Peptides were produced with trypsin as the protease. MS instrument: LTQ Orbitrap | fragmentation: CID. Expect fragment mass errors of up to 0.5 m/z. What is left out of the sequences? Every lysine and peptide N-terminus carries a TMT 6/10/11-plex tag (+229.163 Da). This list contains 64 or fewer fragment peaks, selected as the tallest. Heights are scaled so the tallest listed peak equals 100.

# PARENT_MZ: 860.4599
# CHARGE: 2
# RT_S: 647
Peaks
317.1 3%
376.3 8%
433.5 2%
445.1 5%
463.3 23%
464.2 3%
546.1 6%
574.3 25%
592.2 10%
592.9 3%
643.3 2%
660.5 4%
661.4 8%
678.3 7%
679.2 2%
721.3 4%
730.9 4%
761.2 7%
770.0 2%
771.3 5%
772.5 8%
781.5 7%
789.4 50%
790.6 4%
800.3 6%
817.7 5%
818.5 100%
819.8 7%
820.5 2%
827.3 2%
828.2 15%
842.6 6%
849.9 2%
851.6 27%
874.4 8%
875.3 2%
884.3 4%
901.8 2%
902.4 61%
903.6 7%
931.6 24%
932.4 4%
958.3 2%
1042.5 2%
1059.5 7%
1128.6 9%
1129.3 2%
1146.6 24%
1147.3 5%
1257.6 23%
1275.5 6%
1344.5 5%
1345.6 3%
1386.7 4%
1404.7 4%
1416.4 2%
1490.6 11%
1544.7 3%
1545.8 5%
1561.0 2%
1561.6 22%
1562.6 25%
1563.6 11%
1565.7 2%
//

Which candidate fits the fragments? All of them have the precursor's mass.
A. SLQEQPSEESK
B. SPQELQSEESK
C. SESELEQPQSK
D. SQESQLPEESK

D, which is SQESQLPEESK.

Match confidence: 0.99
Marked peaks: 376.3 y1 | 463.3 y2 | 592.2 y3 | 721.3 y4 | 818.5 y5 | 931.6 y6 | 1146.6 y8 | 317.1 b1 | 574.3 b3 | 661.4 b4 | 789.4 b5 | 902.4 b6 | 1128.6 b8 | 1257.6 b9 | 1344.5 b10 | 1042.5 y7-NH3 | 1386.7 y10-NH3 | 643.3 b4-H2O | 771.3 b5-H2O | 772.5 b5-NH3 | 851.6 prec-H2O++ | 464.2 y2 iso1 | 790.6 b5 iso1 | 903.6 b6 iso1 | 932.4 y6 iso1 | 1345.6 b10 iso1